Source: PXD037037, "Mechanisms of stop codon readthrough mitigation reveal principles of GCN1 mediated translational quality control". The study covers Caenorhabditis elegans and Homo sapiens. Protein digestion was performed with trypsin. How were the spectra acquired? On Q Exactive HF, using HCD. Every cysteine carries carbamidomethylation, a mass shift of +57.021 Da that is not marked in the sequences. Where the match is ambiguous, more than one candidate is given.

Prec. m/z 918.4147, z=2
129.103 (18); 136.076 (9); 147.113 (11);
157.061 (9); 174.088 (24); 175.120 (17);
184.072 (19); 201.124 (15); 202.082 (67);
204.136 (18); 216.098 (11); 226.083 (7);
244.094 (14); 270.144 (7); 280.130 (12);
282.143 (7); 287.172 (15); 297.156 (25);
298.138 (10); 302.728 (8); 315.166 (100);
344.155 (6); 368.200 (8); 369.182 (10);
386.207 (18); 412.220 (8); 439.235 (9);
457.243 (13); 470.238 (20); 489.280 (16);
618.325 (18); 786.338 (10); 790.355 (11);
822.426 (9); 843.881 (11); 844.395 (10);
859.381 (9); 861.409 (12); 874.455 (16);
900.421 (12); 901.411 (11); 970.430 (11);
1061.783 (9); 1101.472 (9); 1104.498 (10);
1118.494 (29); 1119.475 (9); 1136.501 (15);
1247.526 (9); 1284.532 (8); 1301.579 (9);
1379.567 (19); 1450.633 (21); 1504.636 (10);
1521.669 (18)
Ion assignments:
147.113  y1 +K
204.136  y2 +G
489.280  y4 +RE
618.325  y5 +E
861.409  y7 +NE
1136.501  y9 +W[+31.9898]G
1379.567  y11 +NE
1450.633  y12 +A
1521.669  y13 +A
202.082  b2 +NS
315.166  b3 +L
386.207  b4 +A
457.243  b5 +A
129.103  y1-H2O
844.395  y7-NH3
900.421  y8-H2O
901.411  y8-NH3
1118.494  y9-H2O
1119.475  y9-NH3
1247.526  y10-H2O
1504.636  y13-NH3
184.072  b2-H2O
297.156  b3-H2O
298.138  b3-NH3
368.200  b4-H2O
369.182  b4-NH3
439.235  b5-H2O
174.088  a2
287.172  a3
201.124  int(SL)
216.098  int(NE-CO)
226.083  int(NE-H2O)
244.094  int(NE)
Peptide matches:
- NSLAANEW[+31.9898]GNEEREGK | high
Mods: dioxidation on W8; Chemical formula: C74H114N24O31; Precursor mass error: +3.6 ppm; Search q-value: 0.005; From protein: 32 kDa beta-galactoside-binding lectin (lec-1, P36573); Protein positions: 206-221; Protein's organism: Caenorhabditis elegans; Observed mass: 1834.815 Da; Stretches of unproven order: N1-S2, N6-E7, W8-G9, N10-E11, R13-E14